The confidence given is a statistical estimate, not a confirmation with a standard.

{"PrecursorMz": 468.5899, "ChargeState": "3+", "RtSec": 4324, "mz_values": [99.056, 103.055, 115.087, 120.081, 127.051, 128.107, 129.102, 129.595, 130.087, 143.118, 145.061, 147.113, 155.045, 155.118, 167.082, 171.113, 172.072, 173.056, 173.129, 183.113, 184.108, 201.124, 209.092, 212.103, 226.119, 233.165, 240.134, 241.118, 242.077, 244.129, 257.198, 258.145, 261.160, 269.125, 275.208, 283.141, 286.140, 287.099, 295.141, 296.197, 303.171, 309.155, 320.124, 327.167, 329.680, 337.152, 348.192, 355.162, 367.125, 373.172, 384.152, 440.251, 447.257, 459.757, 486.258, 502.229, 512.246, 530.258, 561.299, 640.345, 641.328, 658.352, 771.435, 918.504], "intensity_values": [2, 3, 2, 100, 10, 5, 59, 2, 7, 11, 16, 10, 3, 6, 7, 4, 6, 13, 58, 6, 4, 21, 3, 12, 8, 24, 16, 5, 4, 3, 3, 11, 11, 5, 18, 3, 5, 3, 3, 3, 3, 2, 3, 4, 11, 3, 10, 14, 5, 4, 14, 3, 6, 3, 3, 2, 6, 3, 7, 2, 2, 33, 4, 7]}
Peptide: N(deam)GLSIFLPNGDKK, 98%
Formula: C63H102N16O20 | Monoisotopic mass: 1402.7456 Da | Backbone bonds with an ion: 10 of 12 | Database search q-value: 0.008 | Observed mass: 1402.748 Da
Ions assigned: 147.113: y1 +K | 275.208: y2 +K | 447.257: y4 +GD | 561.299: y5 +N | 658.352: y6 +P | 329.680: y6++ | 771.435: y7 +L | 918.504: y8 +F | 459.757: y8++ | 173.056: b2 +N(deam)G | 286.140: b3 +L | 373.172: b4 +S | 486.258: b5 +I | 129.102: y1-H2O | 130.087: y1-NH3 | 257.198: y2-H2O | 129.595: y2-NH3++ | 640.345: y6-H2O | 641.328: y6-NH3 | 155.045: b2-H2O | 355.162: b4-H2O | 145.061: a2 | 258.145: a3 | 143.118: GL-CO internal | 171.113: GL internal | 172.072: NG internal | 173.129: LS-CO internal | 183.113: LS-H2O internal | 184.108: PN-CO internal | 201.124: LS internal | 212.103: PN internal | 233.165: IF-CO internal | 244.129: DK internal | 261.160: IF internal | 269.125: PNG internal | 287.099: NGD internal | 348.192: SIF internal | 384.152: PNGD internal | 512.246: PNGDK internal | 120.081: imm F

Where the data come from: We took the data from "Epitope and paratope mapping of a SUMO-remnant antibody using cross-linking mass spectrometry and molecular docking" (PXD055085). Antibody denatured in SDC/TCEP, alkylated with chloroacetamide, digested with various proteases (trypsin, chymotrypsin, LysC, GluC, AspN, others); antibody-peptide complexes cross-linked with DSS, DSSO or TBDSPP; nanoLC-MS/MS on Orbitrap instruments, some with FAIMS. Conditions of this sample: material: purified SUMO-remnant antibody; dose: 1 µg antibody; extract: LysC digest. Digest: trypsin. Fragmentation type: HCD.